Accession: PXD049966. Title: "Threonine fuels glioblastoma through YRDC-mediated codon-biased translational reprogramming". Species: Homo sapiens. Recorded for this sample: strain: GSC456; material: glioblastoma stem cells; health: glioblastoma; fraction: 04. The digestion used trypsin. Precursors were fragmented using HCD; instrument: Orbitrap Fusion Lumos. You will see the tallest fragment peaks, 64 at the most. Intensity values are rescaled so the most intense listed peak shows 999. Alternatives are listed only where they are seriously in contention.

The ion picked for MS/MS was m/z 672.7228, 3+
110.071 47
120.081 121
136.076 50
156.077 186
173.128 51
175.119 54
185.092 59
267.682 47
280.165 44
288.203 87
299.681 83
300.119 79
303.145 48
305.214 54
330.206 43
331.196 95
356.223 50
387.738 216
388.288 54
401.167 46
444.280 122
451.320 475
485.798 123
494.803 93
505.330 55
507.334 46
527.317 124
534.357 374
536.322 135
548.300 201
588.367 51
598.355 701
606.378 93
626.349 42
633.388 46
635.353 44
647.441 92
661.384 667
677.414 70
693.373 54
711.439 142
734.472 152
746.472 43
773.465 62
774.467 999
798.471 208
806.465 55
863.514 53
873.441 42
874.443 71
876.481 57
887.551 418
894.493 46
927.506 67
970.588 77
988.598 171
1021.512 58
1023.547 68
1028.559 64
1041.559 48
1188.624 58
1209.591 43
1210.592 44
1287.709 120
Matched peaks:
267.68,y2-CH4SO^2
299.68,y2^2
305.21,cleaved tag
356.22,y3^2
451.32,y1
534.36,y2-CH4SO
548.30,b2
598.36,y2
633.39,a3
647.44,y3-CH4SO
661.38,b3
711.44,y3
734.47,y4-CH4SO
746.47,a4
774.47,b4
798.47,y4
863.51,y5-CH4SO
887.55,b5
927.51,y5
970.59,b6-H2O
988.60,b6
1028.56,y6
1287.71,b9-H2O
Possible identities:
#1 [TMTpro]-NELILTTESIM[Oxidation]K[TMTpro]	99%
Modified residues: a TMTpro tag on the N-terminus, oxidation on M11 and a TMTpro tag on K12; Chemical formula: C76[13C]14H156N16[15N]4O28S; Protein match: DNA-directed RNA polymerase III subunit RPC1 (POLR3A, O14802); Position in protein: 943-954; Measured neutral mass: 2015.147 Da